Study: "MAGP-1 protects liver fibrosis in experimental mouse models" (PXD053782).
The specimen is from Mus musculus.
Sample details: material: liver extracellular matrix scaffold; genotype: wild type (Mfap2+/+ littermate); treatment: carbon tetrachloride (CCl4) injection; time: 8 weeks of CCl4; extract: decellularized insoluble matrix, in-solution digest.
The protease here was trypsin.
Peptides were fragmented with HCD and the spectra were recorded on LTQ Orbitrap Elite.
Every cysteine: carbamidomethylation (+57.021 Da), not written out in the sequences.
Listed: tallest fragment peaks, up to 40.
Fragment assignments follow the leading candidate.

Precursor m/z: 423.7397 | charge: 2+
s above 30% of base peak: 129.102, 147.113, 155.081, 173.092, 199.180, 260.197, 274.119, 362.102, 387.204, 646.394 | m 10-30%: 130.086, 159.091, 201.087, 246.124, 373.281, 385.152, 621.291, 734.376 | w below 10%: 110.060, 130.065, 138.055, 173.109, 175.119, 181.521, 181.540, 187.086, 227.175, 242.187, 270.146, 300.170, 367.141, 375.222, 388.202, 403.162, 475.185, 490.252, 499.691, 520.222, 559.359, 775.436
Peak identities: {"y1-H2O+": 129.102, "y1-NH3+": 130.086, "y1+": 147.113, "Imm-W": 159.091, "a2+": 173.092, "int(LL-CO)": 199.180, "b2+": 201.087, "int(LL)": 227.175, "y2-H2O+": 242.187, "int(SW-CO)": 246.124, "y2+": 260.197, "int(SW)": 274.119, "int(WL)": 300.170, "y3+": 373.281, "int(ESW-H2O)": 385.152, "int(SWL)": 387.204, "int(ESW)": 403.162, "y4+": 559.359, "y5+": 646.394, "y6+": 775.436}
Best match: AESWLLK, 0.99
Elemental formula: C40H63N9O11 | Calculated monoisotopic mass: 845.4647 Da | Precursor mass error: +0.2 ppm | Explained intensity: 74% | Backbone bonds with an ion: 6 of 6 | Species: Mus musculus | Precursor neutral mass: 845.465 Da | Residues whose order the peaks leave open: none